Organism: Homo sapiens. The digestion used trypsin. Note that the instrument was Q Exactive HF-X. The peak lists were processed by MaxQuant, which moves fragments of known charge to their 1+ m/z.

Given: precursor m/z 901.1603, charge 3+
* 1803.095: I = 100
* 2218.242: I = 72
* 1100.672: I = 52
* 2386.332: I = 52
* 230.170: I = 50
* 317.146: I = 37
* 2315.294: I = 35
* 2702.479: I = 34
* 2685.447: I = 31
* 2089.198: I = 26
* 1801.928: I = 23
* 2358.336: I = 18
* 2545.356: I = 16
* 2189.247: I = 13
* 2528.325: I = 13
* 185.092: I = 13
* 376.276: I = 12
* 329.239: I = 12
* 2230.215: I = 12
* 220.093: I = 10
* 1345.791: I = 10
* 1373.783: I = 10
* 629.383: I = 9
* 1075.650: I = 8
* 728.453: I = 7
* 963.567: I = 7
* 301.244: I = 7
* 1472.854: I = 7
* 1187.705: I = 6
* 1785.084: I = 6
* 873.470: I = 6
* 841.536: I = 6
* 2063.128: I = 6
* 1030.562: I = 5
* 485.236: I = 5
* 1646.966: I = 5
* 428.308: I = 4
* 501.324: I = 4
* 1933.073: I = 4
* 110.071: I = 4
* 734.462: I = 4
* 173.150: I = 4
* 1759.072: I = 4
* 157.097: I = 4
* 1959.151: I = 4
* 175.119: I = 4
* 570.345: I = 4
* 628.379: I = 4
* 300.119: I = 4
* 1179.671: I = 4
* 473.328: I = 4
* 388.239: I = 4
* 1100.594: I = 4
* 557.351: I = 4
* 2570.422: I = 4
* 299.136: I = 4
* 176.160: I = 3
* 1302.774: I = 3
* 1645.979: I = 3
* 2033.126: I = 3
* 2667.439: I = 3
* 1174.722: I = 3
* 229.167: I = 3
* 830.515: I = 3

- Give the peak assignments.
  y2 220.093, y3 317.146, y5 485.236, b1 329.239, b2 428.308, b3 557.351, b6 1100.672, b7 1187.705, b8 1373.783, b9 1472.854, b11 1959.151, y3-H2O 299.136, y3-NH3 300.119, a1 301.244, a8 1345.791, whole tag 230.170

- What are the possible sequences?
  (tmt)-VVEK(tmt)ADSWVEK(tmt)EEPAPSN - firm

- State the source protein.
  Cell cycle and apoptosis regulator protein 2 (CCAR2, Q8N163), residues 906 to 923.

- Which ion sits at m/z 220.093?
  m/z 220.093 = y2; the last 2 residues (SN), charge 1+.